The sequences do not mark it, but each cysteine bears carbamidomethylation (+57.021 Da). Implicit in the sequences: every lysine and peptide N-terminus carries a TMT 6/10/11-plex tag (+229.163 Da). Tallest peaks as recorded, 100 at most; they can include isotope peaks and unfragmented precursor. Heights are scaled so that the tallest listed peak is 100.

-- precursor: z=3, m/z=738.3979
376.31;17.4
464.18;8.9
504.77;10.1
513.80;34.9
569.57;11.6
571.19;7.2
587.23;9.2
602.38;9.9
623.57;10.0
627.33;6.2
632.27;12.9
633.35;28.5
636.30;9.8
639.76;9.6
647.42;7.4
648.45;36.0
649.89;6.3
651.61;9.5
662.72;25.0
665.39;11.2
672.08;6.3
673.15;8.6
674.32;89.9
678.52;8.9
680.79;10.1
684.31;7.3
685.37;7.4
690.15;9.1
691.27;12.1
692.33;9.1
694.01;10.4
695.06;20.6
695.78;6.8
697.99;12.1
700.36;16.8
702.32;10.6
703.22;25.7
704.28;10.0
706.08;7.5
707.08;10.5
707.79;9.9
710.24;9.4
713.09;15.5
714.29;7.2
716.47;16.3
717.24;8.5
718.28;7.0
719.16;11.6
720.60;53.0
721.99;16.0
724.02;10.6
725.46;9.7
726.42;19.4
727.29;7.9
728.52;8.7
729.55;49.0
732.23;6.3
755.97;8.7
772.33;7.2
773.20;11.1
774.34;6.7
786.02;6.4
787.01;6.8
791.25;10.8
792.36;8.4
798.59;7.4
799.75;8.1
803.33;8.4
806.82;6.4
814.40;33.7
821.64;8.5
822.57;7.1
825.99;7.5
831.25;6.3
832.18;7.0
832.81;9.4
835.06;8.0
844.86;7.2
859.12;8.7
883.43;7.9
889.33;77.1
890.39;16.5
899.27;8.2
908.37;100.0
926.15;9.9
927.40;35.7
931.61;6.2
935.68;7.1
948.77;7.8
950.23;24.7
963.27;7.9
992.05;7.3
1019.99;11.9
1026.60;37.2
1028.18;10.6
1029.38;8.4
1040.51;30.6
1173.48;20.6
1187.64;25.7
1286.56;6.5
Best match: LVEENLLFHGEASEQLR (very strong, 99%)
Molecular formula: C95[13C]4H158N25[15N]O31 | Calculated mass: 2212.1691 Da | Organism: Mus musculus | Order not fixed by the main ion series: L1-E3, E4-N5, G10-E11, E14-L16
Ion assignments:
ion	m/z
y5	632.27
y6	703.22
y8	889.33
y9	1026.60
y9++	513.80
y10	1173.48
y10++	587.23
y11	1286.56
b3	571.19
b5	814.40
b6	927.40
b7	1040.51
b8	1187.64
b9++	662.72
b11++	755.97
b12++	791.25
b13++	835.06
b16++	1019.99
y6-H2O	685.37
b13-H2O++	825.99
b10++ or y12-H2O++	691.27
b4 or y12++	700.36
y6 M+1	704.28
y8 M+1	890.39

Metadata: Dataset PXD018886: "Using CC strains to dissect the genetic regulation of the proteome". Source organism: Mus musculus. Liver proteomes from male and female mice of 58 Collaborative Cross inbred strains were profiled to study genetic and sex regulation of protein abundance and map protein QTLs. Samples were multiplexed in twelve TMT11plex sets with a pooled reference channel, each fractionated before LC-MS/MS. Sample details: material: liver; strain: Collaborative Cross inbred strains (mixed); mixed: 10 Collaborative Cross mice of both sexes plus pooled reference channel. Digest: trypsin. The mass spectrometer used was Orbitrap Fusion Lumos, with CID as the fragmentation method. Fragment m/z values are accurate only to about 0.5.